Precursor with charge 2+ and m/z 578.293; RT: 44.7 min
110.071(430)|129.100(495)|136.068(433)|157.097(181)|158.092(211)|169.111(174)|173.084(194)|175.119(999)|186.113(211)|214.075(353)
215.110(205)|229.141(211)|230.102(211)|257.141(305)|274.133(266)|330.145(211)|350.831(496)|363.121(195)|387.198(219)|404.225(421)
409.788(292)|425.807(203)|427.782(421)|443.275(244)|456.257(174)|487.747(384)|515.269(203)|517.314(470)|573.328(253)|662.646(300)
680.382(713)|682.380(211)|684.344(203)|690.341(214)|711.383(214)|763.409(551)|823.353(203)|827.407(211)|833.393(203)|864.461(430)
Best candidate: AGVTM(+15.99)YLTGAR (99%)
Modified residues: oxidation on M5; Chemical formula: C49H82N14O16S; Bonds covered: 5 of 10; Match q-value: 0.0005; Protein's organism: Corynebacterium glutamicum; Precursor neutral mass: 1154.571 Da; Residues whose order the peaks leave open: A1-T4, T8-A10
Fragment assignments:
110.071(430) <none>|129.100(495) <none>|136.068(433) <none>|157.097(181) <none>|158.092(211) <y1-NH3>|169.111(174) <none>|173.084(194) <none>|175.119(999) <y1>|186.113(211) <none>|214.075(353) <none>
215.110(205) <none>|229.141(211) <none>|230.102(211) <none>|257.141(305) <none>|274.133(266) <none>|330.145(211) <none>|350.831(496) <none>|363.121(195) <none>|387.198(219) <y4-NH3>|404.225(421) <y4>
409.788(292) <none>|425.807(203) <none>|427.782(421) <none>|443.275(244) <none>|456.257(174) <none>|487.747(384) <none>|515.269(203) <none>|517.314(470) <y5>|573.328(253) <none>|662.646(300) <none>
680.382(713) <y6>|682.380(211) <none>|684.344(203) <none>|690.341(214) <none>|711.383(214) <none>|763.409(551) <y7-CH4SO>|823.353(203) <none>|827.407(211) <y7>|833.393(203) <none>|864.461(430) <y8-CH4SO>

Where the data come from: The sample originates from Corynebacterium glutamicum ATCC 13032. Sample details: strain: ATCC 13032; genotype: wild type; material: cells; medium: glucose minimal medium; time: late exponential phase; treatment: regular iron; dose: 36 µM iron. Protease: trypsin. Spectrometer: TripleTOF 6600.